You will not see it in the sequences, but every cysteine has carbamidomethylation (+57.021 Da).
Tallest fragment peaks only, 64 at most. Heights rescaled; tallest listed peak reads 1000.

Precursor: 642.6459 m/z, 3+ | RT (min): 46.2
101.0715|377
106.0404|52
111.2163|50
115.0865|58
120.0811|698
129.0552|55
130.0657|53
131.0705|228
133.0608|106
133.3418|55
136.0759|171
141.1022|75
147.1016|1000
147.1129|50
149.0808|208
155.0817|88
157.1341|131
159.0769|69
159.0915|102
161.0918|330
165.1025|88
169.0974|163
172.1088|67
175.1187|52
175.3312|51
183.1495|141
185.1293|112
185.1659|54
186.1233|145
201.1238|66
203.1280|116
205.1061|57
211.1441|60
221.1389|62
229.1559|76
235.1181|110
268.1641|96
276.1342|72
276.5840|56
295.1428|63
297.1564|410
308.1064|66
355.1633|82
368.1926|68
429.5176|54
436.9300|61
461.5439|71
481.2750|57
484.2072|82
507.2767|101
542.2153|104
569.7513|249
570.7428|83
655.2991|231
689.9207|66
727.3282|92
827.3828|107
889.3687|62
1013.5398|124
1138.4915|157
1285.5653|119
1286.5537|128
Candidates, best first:
1. FCPHIPQEEFPAQALAA - 90%
Modified residues: only the fixed ones
Molecular formula: C88H128N22O25S
Explained intensity: 36%
Cleavage: one end was not made by the enzyme
Residues whose order the peaks leave open: F1-C2, P3-H4, P6-E9, P11-A12, Q13-L15
Ions assigned:
| m/z | ion |
|---|---|
| 161.09 | y2 |
| 308.11 | b2 |
| 542.22 | b4 |
| 655.30 | b5 |
| 1138.49 | b9 |
| 569.75 | b9++ |
| 1285.57 | b10 |
| 727.33 | b12++ |
| 297.16 | internal-PAQ |
| 368.19 | internal-PAQA |
| 481.28 | internal-PAQAL |
| 101.07 | immonium Q |
| 120.08 | immonium F |

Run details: Digested with trypsin. The fragmentation method was HCD, and the measurements were made on Q Exactive HF.